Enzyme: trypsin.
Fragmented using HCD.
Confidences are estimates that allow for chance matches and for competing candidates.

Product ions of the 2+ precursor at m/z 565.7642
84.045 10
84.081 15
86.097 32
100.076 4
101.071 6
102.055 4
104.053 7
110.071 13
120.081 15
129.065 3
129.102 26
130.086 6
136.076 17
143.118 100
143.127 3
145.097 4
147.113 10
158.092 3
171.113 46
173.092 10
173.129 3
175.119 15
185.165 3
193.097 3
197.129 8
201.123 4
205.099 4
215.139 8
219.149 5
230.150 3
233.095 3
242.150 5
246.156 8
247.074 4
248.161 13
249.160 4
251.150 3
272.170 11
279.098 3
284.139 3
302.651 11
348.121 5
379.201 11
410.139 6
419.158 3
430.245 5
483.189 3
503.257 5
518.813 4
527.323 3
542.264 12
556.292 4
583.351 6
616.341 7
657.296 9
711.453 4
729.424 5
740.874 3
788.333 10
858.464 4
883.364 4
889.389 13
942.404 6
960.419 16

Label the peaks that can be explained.
* 147.113 = y1
* 248.161 = y2
* 379.201 = y3
* 542.264 = y4
* 657.296 = y5
* 788.333 = y6
* 960.419 = y8
* 171.113 = b2
* 242.150 = b3
* 883.364 = b8
* 129.102 = y1-H2O
* 130.086 = y1-NH3
* 230.150 = y2-H2O
* 942.404 = y8-H2O
* 143.118 = a2
* 145.097 = int AT-CO
* 173.092 = int AT
* 205.099 = int TM-CO
* 233.095 = int TM
* 247.074 = int MD
* 279.098 = int DY
* 348.121 = int TMD
* 410.139 = int MDY
* 419.158 = int ATMD
* 84.081 = immonium K-NH3
* 104.053 = immonium M
* 136.076 = immonium Y

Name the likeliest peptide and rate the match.
AVATMDYMTK
Assignment confidence: firm

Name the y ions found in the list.
y1, y2, y3, y4, y5, y6 and y8.

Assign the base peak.
The signal at m/z 143.118 corresponds to a2, namely the first 2 residues (AV), charge 1+, minus CO.

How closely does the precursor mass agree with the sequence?
Using the theoretical m/z of 565.7647, one obtains an error of -0.8 ppm.

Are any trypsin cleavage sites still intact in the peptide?
The peptide contains none.